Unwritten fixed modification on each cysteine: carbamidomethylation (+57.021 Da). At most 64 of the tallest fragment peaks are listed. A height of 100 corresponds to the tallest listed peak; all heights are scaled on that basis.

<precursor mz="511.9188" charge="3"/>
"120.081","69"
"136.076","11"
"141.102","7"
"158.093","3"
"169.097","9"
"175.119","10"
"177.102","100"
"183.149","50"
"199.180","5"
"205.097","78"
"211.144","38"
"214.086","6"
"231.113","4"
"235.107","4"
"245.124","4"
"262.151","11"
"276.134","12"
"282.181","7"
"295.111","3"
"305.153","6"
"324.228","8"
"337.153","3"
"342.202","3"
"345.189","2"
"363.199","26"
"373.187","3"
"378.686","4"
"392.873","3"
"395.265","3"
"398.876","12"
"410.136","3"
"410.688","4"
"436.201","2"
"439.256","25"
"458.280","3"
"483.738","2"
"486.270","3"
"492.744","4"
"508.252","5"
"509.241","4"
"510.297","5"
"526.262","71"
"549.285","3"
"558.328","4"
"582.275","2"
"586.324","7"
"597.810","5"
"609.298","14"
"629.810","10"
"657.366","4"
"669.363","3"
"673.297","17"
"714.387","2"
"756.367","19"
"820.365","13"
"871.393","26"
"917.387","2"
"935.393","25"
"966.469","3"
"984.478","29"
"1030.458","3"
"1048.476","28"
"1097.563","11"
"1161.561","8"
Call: GFAPLLDFM(ox)YTSR (confident)
Theoretical neutral mass: 1532.7334 Da | Error: +0.8 ppm | Bonds covered: 11 of 12 | Source protein: B-cell CLL/lymphoma 6 member B protein (BCL6B, Q8N143) | Taxon: Homo sapiens | Neutral mass: 1532.735 Da | Order taken from the database: G1-F2
Labelled peaks:
"120.081","69" immonium F
"136.076","11" immonium Y
"141.102","7" internal AP-CO
"158.093","3" y1-NH3
"169.097","9" internal AP
"175.119","10" y1
"177.102","100" a2
"183.149","50" internal PL-CO
"199.180","5" ?
"205.097","78" b2
"211.144","38" internal PL
"214.086","6" ?
"231.113","4" ?
"235.107","4" ?
"245.124","4" y2-NH3
"262.151","11" y2
"276.134","12" b3
"282.181","7" internal APL
"295.111","3" internal FM(ox)
"305.153","6" y5-CH4SO(2+)
"324.228","8" internal PLL
"337.153","3" y5(2+)
"342.202","3" internal LLD
"345.189","2" y3-H2O
"363.199","26" y3
"373.187","3" b4
"378.686","4" y6-CH4SO(2+)
"392.873","3" ?
"395.265","3" internal APLL
"398.876","12" ?
"410.136","3" internal DFM(ox)
"410.688","4" y6(2+)
"436.201","2" ?
"439.256","25" internal PLLD
"458.280","3" a5
"483.738","2" ?
"486.270","3" b5
"492.744","4" ?
"508.252","5" y4-H2O
"509.241","4" ?
"510.297","5" ?
"526.262","71" y4
"549.285","3" ?
"558.328","4" ?
"582.275","2" ?
"586.324","7" internal PLLDF
"597.810","5" y10-CH4SO(2+)
"609.298","14" y5-CH4SO
"629.810","10" y10(2+)
"657.366","4" ?
"669.363","3" ?
"673.297","17" y5
"714.387","2" b7
"756.367","19" y6-CH4SO
"820.365","13" y6
"871.393","26" y7-CH4SO
"917.387","2" y7-H2O
"935.393","25" y7
"966.469","3" ?
"984.478","29" y8-CH4SO
"1030.458","3" y8-H2O
"1048.476","28" y8
"1097.563","11" y9-CH4SO
"1161.561","8" y9

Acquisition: The sample was prepared from Homo sapiens. Protease used: trypsin. Fragmentation technique: HCD.